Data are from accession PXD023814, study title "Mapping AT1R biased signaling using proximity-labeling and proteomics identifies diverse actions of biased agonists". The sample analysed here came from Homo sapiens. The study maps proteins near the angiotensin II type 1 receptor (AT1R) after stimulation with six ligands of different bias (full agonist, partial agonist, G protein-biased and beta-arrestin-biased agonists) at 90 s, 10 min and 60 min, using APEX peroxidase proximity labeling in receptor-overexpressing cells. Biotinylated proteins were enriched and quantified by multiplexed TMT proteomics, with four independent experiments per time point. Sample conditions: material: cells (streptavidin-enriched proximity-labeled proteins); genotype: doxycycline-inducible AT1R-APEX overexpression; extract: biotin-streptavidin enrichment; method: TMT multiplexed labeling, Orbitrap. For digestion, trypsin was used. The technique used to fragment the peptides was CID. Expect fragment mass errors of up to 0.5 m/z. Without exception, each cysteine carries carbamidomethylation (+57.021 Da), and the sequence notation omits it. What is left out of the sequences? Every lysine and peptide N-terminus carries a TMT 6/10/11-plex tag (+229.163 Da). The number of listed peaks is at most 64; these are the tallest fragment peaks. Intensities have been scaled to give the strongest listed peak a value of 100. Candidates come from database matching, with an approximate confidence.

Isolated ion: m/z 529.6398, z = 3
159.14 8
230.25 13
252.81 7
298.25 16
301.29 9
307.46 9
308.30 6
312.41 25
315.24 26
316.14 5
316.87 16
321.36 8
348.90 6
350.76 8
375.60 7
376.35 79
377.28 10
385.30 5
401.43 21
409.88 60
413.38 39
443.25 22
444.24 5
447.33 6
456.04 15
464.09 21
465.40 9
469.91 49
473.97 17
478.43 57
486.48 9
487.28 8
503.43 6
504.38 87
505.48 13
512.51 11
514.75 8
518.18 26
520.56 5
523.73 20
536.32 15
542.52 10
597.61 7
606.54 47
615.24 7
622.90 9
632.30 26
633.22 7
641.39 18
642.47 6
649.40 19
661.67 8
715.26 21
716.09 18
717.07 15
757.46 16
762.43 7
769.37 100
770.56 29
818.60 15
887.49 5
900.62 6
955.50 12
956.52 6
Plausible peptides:
1. VNPTQWQQK, near certain
Molecular formula: C66[13C]8H117N17[15N]2O19
Monoisotopic mass: 1585.8982 Da
Precursor error: -0.4 ppm
Intensity explained: 60%
Taxon: Homo sapiens
Precursor neutral mass: 1585.898 Da
Order taken from the database: V1-N2, P3-T4
Annotated peaks: 159.14: imm W, 252.81: y_2++, 301.29: a_1+, 312.41: b_4-H2O++, 316.87: y_3++, 321.36: b_4++, 376.35: y_1+, 377.28: y_1+ isotope, 385.30: b_5++, 409.88: y_4++, 443.25: b_2+, 444.24: b_2+ isotope, 473.97: y_5++, 478.43: b_6++, 504.38: y_2+, 505.48: y_2+ isotope, 523.73: precursor-H2O+++, 542.52: b_7++, 606.54: b_8++, 632.30: y_3+, 633.22: y_3+ isotope, 641.39: b_4+, 642.47: b_4+ isotope, 769.37: b_5+, 770.56: b_5+ isotope, 818.60: y_4+, 955.50: b_6+, 956.52: b_6+ isotope